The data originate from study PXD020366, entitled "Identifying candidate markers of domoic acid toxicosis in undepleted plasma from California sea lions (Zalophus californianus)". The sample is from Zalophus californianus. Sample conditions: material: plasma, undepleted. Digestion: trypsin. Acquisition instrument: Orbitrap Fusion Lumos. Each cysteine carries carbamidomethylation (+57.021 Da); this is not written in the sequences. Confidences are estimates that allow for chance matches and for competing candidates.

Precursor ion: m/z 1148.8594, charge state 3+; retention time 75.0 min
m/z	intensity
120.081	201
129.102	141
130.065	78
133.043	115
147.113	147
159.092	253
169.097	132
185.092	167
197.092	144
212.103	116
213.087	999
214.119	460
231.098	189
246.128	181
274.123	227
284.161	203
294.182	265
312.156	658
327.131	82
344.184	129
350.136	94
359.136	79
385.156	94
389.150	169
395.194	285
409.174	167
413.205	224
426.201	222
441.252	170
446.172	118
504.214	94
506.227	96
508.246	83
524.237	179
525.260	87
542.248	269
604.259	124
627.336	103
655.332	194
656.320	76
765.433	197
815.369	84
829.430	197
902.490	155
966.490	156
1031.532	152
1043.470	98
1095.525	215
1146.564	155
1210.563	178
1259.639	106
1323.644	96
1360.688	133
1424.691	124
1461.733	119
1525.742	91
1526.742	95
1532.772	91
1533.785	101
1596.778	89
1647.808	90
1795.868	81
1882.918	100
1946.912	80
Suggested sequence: VNPDVTELCLDGWSFDATTLDEHGAM[Oxidation]LFFK
ID confidence: 0.90
PTMs: oxidation on M26
Formula: C154H226N36O50S2
Precursor error: -3.7 ppm
Share of listed intensity explained: 65%
From protein: Hemopexin (HPX, A0A6J2C3G1)
Organism: Zalophus californianus
Observed mass: 3443.556 Da
Peak assignments:
  147.113 y1
  294.182 y2
  441.252 y3
  829.430 y7
  966.490 y8
  1095.525 y9
  1210.563 y10
  1323.644 y11
  1424.691 y12
  1525.742 y13
  1596.778 y14
  214.119 b2
  426.201 b4
  129.102 y1-H2O
  765.433 y7-CH4SO
  902.490 y8-CH4SO
  1031.532 y9-CH4SO
  1146.564 y10-CH4SO
  1259.639 y11-CH4SO
  1360.688 y12-CH4SO
  1461.733 y13-CH4SO
  1532.772 y14-CH4SO
  1647.808 y15-CH4SO
  197.092 b2-NH3
  409.174 b4-NH3
  508.246 b5-NH3
  312.156 internal PDV
  327.131 internal NPD
  344.184 internal TEL
  350.136 internal SFD
  359.136 internal DGW
  389.150 internal CLD
  413.205 internal PDVT
  446.172 internal CLDG
  504.214 internal TELC
  542.248 internal PDVTE
  655.332 internal PDVTEL
  120.081 Imm-F
  133.043 Imm-C(cam)
  159.092 Imm-W
  1526.742 y13 isotope
  1533.785 y14-CH4SO isotope